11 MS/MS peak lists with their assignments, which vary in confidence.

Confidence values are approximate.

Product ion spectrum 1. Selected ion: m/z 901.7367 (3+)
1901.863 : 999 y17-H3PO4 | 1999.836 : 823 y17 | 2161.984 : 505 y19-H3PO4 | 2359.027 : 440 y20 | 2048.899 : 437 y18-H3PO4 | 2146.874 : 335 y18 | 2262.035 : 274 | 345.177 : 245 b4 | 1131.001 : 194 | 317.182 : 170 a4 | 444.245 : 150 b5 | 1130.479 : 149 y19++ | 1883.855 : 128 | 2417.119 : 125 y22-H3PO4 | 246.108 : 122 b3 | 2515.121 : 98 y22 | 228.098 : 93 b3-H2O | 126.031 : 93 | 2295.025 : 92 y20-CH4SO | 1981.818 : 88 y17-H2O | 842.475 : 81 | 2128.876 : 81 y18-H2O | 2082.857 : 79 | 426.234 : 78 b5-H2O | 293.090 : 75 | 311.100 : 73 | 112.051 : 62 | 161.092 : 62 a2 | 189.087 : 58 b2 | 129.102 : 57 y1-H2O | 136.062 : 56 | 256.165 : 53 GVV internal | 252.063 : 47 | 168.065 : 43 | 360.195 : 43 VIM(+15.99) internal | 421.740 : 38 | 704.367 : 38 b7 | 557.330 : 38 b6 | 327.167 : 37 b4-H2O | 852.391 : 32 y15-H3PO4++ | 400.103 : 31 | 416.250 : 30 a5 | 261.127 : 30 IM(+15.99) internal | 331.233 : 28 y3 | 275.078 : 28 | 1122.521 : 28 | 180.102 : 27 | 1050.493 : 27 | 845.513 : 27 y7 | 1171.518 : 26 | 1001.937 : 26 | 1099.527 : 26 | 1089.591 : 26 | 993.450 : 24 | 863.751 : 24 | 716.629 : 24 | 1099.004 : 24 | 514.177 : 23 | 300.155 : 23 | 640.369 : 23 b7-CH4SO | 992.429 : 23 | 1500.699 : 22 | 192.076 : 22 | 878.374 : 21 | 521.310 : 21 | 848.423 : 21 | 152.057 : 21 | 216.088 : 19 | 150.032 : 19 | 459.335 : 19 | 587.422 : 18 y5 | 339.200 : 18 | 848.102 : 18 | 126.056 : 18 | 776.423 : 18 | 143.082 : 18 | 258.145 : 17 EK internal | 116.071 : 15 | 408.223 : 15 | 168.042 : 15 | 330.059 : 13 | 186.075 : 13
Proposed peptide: STGVVIM(+15.99)PTGES(+79.97)DDEEDEEKKALK, 95%
Chemical formula: C108H180N27O49PS; Monoisotopic mass: 2702.1882 Da; Organism: Exaiptasia diaphana

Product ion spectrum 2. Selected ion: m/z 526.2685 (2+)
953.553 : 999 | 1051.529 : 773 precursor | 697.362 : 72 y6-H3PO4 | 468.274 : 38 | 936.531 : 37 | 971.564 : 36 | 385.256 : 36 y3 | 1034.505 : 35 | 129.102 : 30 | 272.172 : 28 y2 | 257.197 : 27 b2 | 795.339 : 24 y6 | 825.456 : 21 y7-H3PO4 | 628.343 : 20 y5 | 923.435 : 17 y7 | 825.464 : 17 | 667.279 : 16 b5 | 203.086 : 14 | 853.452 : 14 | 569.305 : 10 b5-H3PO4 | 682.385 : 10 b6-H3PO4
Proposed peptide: KKS(+79.97)QDLPR, 90%
Chemical formula: C41H75N14O16P; Monoisotopic mass: 1050.5223 Da; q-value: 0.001; Organism: Exaiptasia diaphana

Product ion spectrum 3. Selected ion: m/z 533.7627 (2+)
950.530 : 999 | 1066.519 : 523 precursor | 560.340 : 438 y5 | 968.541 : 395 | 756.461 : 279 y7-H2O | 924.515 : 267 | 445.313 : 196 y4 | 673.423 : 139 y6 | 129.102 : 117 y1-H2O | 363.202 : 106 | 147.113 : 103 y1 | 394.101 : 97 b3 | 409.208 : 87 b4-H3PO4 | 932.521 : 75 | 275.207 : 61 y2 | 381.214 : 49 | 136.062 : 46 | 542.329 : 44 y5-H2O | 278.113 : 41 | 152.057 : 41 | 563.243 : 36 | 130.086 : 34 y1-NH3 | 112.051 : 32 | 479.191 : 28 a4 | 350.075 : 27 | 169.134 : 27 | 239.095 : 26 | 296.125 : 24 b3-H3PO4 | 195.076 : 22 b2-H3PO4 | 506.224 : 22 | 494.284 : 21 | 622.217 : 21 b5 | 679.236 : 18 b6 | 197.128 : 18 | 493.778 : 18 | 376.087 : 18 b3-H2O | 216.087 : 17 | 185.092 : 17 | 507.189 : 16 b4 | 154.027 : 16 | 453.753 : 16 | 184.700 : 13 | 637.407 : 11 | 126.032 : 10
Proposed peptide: (-17.03)-QT(+79.97)TIDGLKK, 55% or (-17.03)-QTT(+79.97)IDGLKK, 40%
Too few site-determining ions to place the modification firmly.
Organism: Exaiptasia diaphana

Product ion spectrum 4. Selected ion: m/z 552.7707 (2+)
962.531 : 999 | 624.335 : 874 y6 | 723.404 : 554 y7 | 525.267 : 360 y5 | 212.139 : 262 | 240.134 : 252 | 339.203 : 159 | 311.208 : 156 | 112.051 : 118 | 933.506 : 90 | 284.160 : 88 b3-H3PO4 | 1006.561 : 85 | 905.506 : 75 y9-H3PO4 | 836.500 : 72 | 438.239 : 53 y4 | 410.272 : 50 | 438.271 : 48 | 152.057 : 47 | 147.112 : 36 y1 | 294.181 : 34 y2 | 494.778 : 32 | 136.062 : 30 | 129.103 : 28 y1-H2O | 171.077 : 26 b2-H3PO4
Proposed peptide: TS(+79.97)LVVSGSFK, 80% or T(+79.97)SLVVSGSFK, 15%
Too few site-determining ions to place the modification firmly.
Organism: Exaiptasia diaphana

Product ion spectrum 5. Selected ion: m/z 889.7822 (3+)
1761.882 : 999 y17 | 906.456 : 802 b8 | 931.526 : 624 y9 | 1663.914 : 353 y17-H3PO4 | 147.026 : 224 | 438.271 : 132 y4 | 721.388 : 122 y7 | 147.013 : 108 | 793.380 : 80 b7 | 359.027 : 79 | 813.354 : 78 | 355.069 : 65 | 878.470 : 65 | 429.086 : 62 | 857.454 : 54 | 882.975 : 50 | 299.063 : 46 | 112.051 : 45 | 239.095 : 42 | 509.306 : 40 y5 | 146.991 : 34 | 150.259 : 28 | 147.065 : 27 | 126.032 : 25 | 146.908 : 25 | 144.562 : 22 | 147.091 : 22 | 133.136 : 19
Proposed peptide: KDSSEVFIPPVS(+79.97)PSSVPLPDAPPPK, 60% or KDSSEVFIPPVSPSS(+79.97)VPLPDAPPPK, 15% or KDSSEVFIPPVSPS(+79.97)SVPLPDAPPPK, 15%
Too few site-determining ions to place the modification firmly.

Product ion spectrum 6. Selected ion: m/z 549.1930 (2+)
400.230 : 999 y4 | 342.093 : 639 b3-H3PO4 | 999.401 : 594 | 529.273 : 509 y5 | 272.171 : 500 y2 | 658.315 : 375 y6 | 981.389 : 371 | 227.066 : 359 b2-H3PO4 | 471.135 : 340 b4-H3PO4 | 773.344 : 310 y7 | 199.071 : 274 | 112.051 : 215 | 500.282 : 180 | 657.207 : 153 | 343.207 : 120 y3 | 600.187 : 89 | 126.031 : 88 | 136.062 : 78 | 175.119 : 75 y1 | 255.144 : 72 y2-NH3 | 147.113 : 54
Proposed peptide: (+42.01)-S(+79.97)DDEEGAPR, 99%
Chemical formula: C39H61N12O23P; Monoisotopic mass: 1096.3710 Da; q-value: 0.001; Organism: Exaiptasia diaphana

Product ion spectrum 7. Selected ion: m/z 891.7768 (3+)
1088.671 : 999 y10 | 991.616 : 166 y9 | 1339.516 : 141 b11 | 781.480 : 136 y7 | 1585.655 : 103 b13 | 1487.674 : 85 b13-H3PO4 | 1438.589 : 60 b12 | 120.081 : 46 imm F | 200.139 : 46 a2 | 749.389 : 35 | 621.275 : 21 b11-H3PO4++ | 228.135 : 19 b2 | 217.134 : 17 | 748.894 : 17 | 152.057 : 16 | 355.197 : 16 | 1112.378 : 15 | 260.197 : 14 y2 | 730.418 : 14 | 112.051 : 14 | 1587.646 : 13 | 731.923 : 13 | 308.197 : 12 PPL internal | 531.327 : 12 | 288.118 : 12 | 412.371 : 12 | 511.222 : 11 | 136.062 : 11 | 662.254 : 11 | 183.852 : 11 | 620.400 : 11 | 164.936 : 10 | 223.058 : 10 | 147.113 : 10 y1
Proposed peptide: NIS(+79.97)NRDSLEDDVFPPLPPEVVLK, 45% or NISNRDS(+79.97)LEDDVFPPLPPEVVLK, 45%
Too few site-determining ions to place the modification firmly.

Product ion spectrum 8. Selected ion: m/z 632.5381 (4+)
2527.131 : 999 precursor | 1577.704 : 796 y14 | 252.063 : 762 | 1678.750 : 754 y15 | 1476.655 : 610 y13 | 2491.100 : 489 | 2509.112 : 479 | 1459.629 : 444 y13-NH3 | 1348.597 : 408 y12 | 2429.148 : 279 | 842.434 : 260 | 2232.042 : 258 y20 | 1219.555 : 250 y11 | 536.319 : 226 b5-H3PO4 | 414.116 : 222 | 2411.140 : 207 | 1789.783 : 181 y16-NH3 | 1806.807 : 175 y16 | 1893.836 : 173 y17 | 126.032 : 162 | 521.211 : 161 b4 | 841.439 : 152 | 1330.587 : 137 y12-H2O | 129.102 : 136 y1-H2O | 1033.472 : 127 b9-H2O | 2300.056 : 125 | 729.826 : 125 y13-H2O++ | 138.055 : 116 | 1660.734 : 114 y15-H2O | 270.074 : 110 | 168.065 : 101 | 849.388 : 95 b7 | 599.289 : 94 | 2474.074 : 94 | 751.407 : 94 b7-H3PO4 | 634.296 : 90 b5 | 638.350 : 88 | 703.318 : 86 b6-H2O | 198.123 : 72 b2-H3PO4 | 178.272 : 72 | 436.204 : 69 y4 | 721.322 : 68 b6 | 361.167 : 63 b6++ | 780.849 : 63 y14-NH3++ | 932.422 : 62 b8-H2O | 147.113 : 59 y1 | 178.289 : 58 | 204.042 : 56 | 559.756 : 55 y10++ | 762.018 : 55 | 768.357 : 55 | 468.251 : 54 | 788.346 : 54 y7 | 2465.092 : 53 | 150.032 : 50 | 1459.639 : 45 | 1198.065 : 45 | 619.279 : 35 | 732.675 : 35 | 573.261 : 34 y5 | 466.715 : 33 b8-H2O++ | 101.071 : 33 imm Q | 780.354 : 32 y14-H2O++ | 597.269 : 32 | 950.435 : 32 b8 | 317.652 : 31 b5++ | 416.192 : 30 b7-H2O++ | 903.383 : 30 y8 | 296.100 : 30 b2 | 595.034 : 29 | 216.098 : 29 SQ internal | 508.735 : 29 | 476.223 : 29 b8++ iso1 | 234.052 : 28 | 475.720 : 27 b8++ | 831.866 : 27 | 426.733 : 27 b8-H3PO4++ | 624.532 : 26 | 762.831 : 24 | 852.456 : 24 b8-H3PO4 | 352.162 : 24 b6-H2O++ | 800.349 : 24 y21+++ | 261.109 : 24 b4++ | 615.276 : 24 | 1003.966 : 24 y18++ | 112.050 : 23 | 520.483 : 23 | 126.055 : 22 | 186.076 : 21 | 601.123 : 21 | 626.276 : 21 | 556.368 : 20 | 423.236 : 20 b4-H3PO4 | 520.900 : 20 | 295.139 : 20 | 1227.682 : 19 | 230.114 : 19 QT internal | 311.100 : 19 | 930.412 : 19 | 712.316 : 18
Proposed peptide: KS(+79.97)PQLSQTTQETSKDNTHSSDK, 99%
Chemical formula: C98H164N31O45P; Monoisotopic mass: 2526.1235 Da; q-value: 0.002; Organism: Exaiptasia diaphana

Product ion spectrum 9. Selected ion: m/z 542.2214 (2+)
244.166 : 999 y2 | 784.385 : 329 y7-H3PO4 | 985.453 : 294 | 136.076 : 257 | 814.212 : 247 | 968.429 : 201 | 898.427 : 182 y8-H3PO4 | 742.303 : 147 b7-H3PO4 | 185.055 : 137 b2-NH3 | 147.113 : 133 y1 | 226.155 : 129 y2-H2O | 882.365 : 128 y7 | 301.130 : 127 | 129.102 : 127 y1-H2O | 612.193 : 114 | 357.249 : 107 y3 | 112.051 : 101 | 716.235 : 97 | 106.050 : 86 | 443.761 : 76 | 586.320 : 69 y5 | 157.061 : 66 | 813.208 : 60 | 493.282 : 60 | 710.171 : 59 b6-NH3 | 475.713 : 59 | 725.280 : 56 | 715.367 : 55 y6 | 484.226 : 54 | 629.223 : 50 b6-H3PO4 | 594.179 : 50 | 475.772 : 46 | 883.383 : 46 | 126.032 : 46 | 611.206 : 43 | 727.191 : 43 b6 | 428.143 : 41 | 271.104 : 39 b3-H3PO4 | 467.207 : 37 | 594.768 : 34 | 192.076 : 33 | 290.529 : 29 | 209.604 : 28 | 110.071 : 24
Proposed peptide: SNS(+79.97)ENDIPK, 98%
Chemical formula: C40H67N12O21P; Monoisotopic mass: 1082.4281 Da; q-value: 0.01; Organism: Exaiptasia diaphana

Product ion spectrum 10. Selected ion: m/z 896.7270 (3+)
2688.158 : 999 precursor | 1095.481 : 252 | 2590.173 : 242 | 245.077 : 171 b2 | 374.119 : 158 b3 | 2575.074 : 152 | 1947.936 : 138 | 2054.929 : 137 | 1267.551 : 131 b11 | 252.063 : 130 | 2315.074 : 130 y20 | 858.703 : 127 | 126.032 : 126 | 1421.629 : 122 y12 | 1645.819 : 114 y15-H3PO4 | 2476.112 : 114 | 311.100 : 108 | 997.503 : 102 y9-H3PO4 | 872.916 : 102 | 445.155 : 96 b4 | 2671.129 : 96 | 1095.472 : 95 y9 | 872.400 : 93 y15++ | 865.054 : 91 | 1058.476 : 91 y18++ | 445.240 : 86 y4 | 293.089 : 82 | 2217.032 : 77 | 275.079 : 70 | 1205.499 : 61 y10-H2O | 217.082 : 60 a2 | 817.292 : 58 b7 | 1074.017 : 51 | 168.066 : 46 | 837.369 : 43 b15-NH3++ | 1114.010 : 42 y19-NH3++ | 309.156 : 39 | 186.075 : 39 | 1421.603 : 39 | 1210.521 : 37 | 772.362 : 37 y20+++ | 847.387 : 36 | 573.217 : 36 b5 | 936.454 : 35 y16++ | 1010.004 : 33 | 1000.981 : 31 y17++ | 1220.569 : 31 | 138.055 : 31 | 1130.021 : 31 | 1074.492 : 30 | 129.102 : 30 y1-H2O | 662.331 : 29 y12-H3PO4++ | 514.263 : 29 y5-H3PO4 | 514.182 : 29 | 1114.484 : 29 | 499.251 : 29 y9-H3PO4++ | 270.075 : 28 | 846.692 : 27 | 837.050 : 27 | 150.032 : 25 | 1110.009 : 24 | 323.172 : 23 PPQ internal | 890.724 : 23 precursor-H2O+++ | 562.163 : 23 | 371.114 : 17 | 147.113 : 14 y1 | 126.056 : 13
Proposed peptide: DEEAQDEKPPQPTQPEEKS(+79.97)PSNK, 99%
Chemical formula: C108H171N30O48P; Monoisotopic mass: 2687.1600 Da; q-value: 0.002; Organism: Exaiptasia diaphana

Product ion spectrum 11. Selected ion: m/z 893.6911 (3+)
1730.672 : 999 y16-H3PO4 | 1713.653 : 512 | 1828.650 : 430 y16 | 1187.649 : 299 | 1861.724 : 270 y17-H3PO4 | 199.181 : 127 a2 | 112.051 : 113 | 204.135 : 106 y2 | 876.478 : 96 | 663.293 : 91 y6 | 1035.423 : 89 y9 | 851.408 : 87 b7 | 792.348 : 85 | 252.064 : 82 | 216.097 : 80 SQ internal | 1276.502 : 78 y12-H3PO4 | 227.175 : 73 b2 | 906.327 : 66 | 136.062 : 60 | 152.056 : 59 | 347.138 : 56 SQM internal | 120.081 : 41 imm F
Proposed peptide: LLSQMFMPDQNGS(+79.97)DNEEDSQEGK, 90%
Chemical formula: C105H164N29O47PS2; Monoisotopic mass: 2678.0513 Da; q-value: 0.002; Organism: Exaiptasia diaphana

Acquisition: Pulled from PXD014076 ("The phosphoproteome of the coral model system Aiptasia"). Sample organism: Exaiptasia diaphana. Proteins were proteolysed with trypsin. Fragments with a clear isotope pattern were recalculated as singly charged ions.